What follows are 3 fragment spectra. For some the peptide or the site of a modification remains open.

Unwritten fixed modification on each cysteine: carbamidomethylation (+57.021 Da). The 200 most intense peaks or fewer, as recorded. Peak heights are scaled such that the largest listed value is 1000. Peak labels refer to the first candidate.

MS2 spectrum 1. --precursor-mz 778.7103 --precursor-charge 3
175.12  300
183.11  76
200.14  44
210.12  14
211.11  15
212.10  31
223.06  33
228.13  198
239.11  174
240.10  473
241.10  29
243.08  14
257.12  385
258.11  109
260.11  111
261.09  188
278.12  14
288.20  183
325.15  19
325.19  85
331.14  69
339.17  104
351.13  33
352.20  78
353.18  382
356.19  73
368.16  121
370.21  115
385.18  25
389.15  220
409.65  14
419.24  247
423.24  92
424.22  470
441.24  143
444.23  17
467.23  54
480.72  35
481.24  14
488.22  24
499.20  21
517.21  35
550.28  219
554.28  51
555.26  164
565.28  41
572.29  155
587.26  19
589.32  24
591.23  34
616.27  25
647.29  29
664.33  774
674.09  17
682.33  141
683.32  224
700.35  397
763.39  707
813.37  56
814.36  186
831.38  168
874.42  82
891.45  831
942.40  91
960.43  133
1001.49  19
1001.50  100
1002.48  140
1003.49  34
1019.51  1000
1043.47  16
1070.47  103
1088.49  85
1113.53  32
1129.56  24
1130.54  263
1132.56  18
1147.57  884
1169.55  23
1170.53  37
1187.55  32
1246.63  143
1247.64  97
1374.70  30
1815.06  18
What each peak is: 175.12 (y1 +R); 288.20 (y2 +L); 419.24 (y3 +M); 210.12 (y3^2); 550.28 (y4 +M); 664.33 (y5 +N); 763.39 (y6 +V); 891.45 (y7 +Q); 1019.51 (y8 +Q); 1147.57 (y9 +Q); 1246.63 (y10 +V); 1374.70 (y11 +Q); 257.12 (b2 +QQ); 370.21 (b3 +I); 441.24 (b4 +A); 572.29 (b5 +M); 700.35 (b6 +Q); 831.38 (b7 +M); 960.43 (b8 +E); 1088.49 (b9 +Q); 1187.55 (b10 +V); 647.29 (y5-17); 874.42 (y7-17); 1002.48 (y8-17); 1130.54 (y9-17); 239.11 (b2-18); 240.10 (b2-17); 352.20 (b3-18); 353.18 (b3-17); 423.24 (b4-18); 424.22 (b4-17); 554.28 (b5-18); 555.26 (b5-17); 682.33 (b6-18); 683.32 (b6-17); 813.37 (b7-18); 814.36 (b7-17); 1070.47 (b9-18); 1169.55 (b10-18); 1170.53 (b10-17); 200.14 (int(QV-28)); 228.13 (int(QV)); 258.11 (int(EQ)); 260.11 (int(MQ)); 261.09 (int(ME)); 331.14 (int(AMQ)); 356.19 (int(QVQ)); 385.18 (int(QQQ)); 389.15 (int(QME)); 444.23 (int(QIAM)); 488.22 (int(MEQV)); 517.21 (int(QMEQ)); 241.10 (b2-17 isotope)
Suggested sequence: QQIAMQMEQVQQQVNMMLR - confident
Bonds covered: 17 of 18
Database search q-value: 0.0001
Taxon: Nitrososphaera viennensis
Neutral mass: 2333.109 Da

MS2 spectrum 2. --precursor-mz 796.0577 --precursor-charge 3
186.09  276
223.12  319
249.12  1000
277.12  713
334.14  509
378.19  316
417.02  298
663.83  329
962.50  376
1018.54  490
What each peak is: 962.50 (y16^2); 277.12 (b2 +FE); 334.14 (b3 +G); 249.12 (a2)
Suggested sequence: FEGEPAWDEVLKYFQGTELK - possible
Neutral mass: 2385.151 Da

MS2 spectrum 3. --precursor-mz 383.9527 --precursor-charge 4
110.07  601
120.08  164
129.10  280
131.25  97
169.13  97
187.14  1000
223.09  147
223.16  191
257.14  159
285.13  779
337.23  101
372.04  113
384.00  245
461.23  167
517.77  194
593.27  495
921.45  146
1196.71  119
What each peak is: 593.27 (y5); 921.45 (y8 +AEK); 461.23 (y8^2); 517.77 (y9^2 +I); 187.14 (a2); 285.13 (int(FH)); 110.07 (imm H); 120.08 (imm F)
Suggested sequence: TIFHIAEKGETMR - probable
Bonds covered: 3 of 12
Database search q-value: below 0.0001
Taxon: Nitrososphaera viennensis
Neutral mass: 1531.782 Da

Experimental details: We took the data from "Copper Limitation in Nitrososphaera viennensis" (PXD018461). Sample organism: Nitrososphaera viennensis EN76. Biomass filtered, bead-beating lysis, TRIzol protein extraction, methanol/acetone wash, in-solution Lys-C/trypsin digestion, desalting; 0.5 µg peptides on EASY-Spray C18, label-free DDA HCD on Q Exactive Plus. Proteins were proteolysed with trypsin. The peptides were measured on Q Exactive Plus. The peak lists were processed by MaxQuant, which moves fragments of known charge to their 1+ m/z.